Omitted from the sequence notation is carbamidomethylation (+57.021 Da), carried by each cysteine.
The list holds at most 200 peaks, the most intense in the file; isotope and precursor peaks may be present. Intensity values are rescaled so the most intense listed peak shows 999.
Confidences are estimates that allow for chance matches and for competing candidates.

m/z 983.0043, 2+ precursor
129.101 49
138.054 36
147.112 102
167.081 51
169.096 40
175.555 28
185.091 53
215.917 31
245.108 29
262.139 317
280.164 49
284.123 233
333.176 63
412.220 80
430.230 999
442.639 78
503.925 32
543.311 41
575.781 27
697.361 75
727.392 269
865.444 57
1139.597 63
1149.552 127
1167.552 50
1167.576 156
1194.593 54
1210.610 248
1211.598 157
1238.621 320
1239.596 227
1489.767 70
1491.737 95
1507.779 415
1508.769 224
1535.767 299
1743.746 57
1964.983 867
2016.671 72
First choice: RPVQESPASNTAPSLPADK, probability 99%
Formula: C83H137N25O30; Calculated monoisotopic mass: 1963.9963 Da; Error: -1.2 ppm; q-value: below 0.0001; Neutral mass: 1963.994 Da; Residues the ladder does not order: R1-S6, P7-A8, S9-T11, P13-S14
Explained peaks:
129.101  y1-H2O
147.112  y1
167.081  int(SP-H2O)
169.096  int(PA)
185.091  int(SP)
245.108  y2-NH3
262.139  y2
284.123  int(PAD)
333.176  y3
412.220  y4-H2O
430.230  y4
543.311  y5
575.781  b11-NH3^2+
697.361  b6
727.392  y7
865.444  b8
1149.552  b11-H2O
1167.576  b11
1210.610  a12
1238.621  b12
1507.779  a15
1535.767  b15

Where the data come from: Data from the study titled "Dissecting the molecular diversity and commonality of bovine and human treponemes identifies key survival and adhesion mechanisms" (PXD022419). Recorded for this sample: material: cell pellet. The digest was prepared with trypsin. Instrument: Q Exactive.